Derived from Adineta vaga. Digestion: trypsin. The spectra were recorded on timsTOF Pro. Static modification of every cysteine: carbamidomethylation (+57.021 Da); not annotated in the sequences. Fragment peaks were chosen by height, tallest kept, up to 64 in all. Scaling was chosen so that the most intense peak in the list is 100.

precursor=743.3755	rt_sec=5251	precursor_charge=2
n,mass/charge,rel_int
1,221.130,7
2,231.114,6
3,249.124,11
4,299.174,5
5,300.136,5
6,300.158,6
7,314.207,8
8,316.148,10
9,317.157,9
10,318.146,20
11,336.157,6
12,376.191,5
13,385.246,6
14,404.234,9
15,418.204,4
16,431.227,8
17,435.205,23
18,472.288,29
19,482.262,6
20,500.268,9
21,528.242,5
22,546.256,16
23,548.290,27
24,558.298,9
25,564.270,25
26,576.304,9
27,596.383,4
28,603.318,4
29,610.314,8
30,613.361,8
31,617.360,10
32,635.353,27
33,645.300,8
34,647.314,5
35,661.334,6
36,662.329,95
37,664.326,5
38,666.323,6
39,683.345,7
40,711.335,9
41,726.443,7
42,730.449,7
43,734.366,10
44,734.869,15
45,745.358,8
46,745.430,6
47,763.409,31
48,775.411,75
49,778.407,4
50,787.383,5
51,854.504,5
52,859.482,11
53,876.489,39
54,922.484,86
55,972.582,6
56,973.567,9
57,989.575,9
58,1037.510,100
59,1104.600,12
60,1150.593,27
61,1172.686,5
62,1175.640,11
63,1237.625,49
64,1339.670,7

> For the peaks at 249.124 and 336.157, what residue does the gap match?
The gap equals 87.033 and corresponds to serine (S), which has a residue mass of 87.032.

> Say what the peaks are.
* 1037.510 = y8
* 662.329 = y5
* 922.484 = y7
* 775.411 = y6
* 1237.625 = y10
* 1150.593 = y9
* 548.290 = y4
* 564.270 = b5
* 435.205 = y3
* 318.146 = b3-H2O
* 546.256 = b5-H2O
* 734.869 = parent-NH3++
* 249.124 = b2
* 734.366 = parent-H2O++
* 711.335 = b6
* 431.227 = b4-H2O
* 610.314 = y10-H2O++
* 645.300 = y5-NH3
* 221.130 = a2
* 683.345 = a6
* 231.114 = b2-H2O
* 661.334 = y11-NH3++
* 336.157 = b3

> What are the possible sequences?
FTSLDFINLMER
Estimated confidence: 0.99

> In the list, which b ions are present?
b2, b3, b5 and b6.